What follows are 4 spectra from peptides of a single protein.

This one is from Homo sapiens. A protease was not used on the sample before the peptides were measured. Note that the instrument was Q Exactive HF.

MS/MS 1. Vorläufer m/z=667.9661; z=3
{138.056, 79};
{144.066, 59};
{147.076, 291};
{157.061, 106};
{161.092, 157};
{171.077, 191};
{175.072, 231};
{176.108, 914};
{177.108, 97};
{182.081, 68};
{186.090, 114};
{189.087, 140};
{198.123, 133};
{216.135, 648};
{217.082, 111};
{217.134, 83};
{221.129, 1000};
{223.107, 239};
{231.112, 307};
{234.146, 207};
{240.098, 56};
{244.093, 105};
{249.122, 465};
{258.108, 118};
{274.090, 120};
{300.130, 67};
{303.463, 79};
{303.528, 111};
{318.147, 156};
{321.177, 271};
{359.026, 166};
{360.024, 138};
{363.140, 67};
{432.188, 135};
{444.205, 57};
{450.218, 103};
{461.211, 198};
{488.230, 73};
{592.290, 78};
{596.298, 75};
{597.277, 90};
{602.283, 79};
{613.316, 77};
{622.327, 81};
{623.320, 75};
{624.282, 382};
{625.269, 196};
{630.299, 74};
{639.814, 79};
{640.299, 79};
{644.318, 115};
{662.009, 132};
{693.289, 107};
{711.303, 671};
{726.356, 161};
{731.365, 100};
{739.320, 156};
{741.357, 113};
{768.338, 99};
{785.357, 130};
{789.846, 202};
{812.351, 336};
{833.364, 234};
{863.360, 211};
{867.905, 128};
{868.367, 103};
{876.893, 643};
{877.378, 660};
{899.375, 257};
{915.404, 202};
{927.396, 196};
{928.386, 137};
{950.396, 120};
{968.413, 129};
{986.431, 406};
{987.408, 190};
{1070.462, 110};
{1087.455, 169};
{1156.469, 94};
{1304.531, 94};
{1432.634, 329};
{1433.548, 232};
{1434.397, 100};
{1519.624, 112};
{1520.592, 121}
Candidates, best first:
1. SSSYSKQFTSSTSYNRGD, 99%
Identified fragments: 147.076 a2 | 157.061 b2-H2O | 175.072 b2 | 231.112 y4²⁺ | 244.093 b3-H2O | 461.211 y4 | 624.282 y5 | 640.299 b6 | 693.289 y6-H2O | 711.303 y6 | 768.338 b7 | 812.351 y7 | 899.375 y8 | 915.404 b8 | 968.413 y9-H2O | 986.431 y9 | 1087.455 y10

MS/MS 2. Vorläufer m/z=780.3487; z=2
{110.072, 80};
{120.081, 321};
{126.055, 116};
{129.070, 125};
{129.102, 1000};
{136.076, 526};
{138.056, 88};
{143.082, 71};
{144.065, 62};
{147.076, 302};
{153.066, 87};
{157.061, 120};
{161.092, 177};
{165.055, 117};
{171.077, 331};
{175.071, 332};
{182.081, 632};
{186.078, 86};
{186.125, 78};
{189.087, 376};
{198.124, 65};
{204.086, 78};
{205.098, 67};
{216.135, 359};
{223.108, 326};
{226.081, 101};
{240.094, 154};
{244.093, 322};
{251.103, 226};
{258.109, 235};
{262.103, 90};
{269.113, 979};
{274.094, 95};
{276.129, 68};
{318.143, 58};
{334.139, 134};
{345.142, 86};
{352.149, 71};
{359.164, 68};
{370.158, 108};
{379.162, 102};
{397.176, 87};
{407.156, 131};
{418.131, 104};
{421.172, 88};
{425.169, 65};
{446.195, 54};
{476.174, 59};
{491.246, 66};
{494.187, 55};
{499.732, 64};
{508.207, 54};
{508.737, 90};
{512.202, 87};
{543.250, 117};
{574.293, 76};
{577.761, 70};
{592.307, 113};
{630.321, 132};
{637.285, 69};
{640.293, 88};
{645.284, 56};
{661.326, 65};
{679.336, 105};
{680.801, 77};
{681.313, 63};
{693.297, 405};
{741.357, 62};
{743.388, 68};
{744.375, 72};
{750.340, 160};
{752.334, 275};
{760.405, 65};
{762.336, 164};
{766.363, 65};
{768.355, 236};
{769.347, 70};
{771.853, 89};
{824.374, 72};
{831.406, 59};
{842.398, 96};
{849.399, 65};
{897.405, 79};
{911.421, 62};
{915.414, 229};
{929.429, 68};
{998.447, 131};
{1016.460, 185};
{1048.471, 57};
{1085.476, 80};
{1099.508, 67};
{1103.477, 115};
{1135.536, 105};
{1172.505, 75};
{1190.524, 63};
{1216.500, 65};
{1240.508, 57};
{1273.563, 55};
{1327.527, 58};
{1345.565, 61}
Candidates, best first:
1. SSSYSKQFTSSTSY, 99%
Identified fragments: 120.081 immonium F | 136.076 immonium Y | 147.076 a2 | 157.061 b2-H2O | 161.092 internal-TS-CO | 171.077 internal-TS-H2O | 175.071 b2 | 182.081 y1 | 189.087 internal-TS | 198.124 internal-SK-H2O | 216.135 internal-SK | 244.093 b3-H2O | 251.103 y2-H2O | 262.103 b3 | 269.113 y2 | 352.149 y3-H2O | 370.158 y3 | 407.156 b4-H2O | 425.169 b4 | 494.187 b5-H2O | 499.732 b9-H2O²⁺ | 508.737 b9²⁺ | 512.202 b5 | 543.250 b10-H2O²⁺ | 637.285 b12-H2O²⁺ | 640.293 b6 | 645.284 y6 | 680.801 b13-H2O²⁺ | 750.340 b7-H2O | 768.355 b7 | 897.405 b8-H2O | 915.414 b8 | 998.447 b9-H2O | 1016.460 b9 | 1085.476 b10-H2O | 1135.536 y10 | 1172.505 b11-H2O | 1190.524 b11 | 1273.563 b12-H2O

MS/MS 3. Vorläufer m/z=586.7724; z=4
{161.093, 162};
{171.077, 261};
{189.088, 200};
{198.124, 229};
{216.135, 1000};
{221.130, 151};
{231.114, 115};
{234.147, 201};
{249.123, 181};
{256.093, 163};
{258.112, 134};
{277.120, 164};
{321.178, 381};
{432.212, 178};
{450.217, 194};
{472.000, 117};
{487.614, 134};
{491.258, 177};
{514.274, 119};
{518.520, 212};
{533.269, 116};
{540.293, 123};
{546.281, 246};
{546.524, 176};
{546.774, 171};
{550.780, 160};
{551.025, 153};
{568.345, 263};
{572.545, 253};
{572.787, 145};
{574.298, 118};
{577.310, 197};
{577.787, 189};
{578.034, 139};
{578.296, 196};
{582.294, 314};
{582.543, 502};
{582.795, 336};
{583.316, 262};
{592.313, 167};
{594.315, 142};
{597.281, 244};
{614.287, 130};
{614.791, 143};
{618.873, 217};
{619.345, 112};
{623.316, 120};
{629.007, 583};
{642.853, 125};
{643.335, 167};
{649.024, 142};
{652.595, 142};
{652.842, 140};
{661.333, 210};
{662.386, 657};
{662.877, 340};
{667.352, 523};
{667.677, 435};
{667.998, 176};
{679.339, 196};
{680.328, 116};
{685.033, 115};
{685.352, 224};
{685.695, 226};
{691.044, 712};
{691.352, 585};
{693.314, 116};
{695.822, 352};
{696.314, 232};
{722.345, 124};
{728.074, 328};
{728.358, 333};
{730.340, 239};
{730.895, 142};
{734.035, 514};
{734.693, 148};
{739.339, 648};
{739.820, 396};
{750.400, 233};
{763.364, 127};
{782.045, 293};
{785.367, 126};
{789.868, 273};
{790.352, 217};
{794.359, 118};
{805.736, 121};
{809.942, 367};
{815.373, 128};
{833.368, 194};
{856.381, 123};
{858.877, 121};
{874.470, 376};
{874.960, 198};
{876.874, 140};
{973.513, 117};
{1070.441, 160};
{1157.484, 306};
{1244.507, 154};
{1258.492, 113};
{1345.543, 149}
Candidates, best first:
1. SKQFTSSTSYNRGDSTFESKS, 99%
Identified fragments: 161.093 y3²⁺ | 198.124 b2-H2O | 216.135 b2 | 234.147 y2 | 321.178 y3 | 432.212 y4-H2O | 450.217 y4 | 491.258 b4 | 574.298 b5-H2O | 592.313 b5 | 597.281 y5 | 614.287 y11²⁺ | 614.791 y11²⁺ isotope | 661.333 b6-H2O | 679.339 b6 | 680.328 y6-H2O | 695.822 y12²⁺ | 730.340 y13-H2O²⁺ | 739.339 y13²⁺ | 785.367 y7 | 789.868 y14²⁺ | 815.373 b15-NH3²⁺ | 833.368 y15²⁺ | 876.874 y16²⁺

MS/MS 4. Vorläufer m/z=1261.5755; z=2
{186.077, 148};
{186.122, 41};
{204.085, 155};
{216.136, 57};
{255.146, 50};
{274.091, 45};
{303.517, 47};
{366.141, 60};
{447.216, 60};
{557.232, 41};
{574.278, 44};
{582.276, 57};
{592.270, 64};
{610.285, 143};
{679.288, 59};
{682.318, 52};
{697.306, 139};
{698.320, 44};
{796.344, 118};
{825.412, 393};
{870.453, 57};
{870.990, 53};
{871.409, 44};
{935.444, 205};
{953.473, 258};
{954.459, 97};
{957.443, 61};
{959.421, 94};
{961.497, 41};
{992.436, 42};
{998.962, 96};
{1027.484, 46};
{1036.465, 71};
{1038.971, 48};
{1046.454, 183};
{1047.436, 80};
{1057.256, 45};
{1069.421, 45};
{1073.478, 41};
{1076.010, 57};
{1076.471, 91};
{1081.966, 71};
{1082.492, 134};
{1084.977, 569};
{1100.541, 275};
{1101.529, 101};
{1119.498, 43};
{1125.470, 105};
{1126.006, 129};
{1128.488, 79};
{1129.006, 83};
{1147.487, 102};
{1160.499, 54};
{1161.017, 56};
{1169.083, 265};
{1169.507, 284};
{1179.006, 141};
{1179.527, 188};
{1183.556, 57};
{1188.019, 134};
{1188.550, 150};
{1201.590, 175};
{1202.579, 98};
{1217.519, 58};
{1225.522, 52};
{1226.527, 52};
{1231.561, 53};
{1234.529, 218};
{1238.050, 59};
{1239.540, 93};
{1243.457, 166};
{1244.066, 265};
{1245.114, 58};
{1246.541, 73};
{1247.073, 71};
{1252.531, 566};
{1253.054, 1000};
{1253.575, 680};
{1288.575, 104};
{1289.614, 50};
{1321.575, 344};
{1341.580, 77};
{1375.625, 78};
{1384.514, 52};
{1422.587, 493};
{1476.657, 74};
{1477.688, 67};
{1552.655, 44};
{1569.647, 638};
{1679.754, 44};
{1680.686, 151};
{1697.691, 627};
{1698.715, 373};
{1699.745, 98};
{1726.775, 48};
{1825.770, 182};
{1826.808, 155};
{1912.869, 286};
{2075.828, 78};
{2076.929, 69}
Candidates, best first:
1. GKSSSYSKQFTSSTSYNRGDSTF, 99%
Identified fragments: 186.122 b2 | 255.146 b3-H2O | 447.216 b5 | 592.270 b6-H2O | 610.285 b6 | 682.318 y6 | 697.306 b7 | 796.344 y7 | 825.412 b8 | 935.444 b9-H2O | 953.473 b9 | 959.421 y8 | 998.962 b18²⁺ | 1027.484 b19²⁺ | 1046.454 y9 | 1073.478 y19-NH3²⁺ | 1076.010 b20-H2O²⁺ | 1076.471 b20-NH3²⁺ | 1081.966 y19²⁺ | 1084.977 b20²⁺ | 1100.541 b10 | 1119.498 b21-H2O²⁺ | 1147.487 y10 | 1160.499 y21-NH3²⁺ | 1183.556 b11-H2O | 1201.590 b11 | 1217.519 y11-NH3 | 1234.529 y11 | 1253.054 parent-NH3²⁺ | 1321.575 y12 | 1375.625 b13 | 1422.587 y13 | 1552.655 y14-NH3 | 1679.754 y15-H2O | 1680.686 y15-NH3 | 1726.775 b16 | 1912.869 y17

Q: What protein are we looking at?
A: Fibrinogen alpha chain (FGA, P02671).

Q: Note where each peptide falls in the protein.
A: GKSSSYSKQFTSSTSYNRGDSTF (574-596), SSSYSKQFTSSTSY (576-589), SSSYSKQFTSSTSYNRGD (576-593), SKQFTSSTSYNRGDSTFESKS (580-600).

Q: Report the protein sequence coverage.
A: They cover 3% of the protein, 27 of its 866 residues.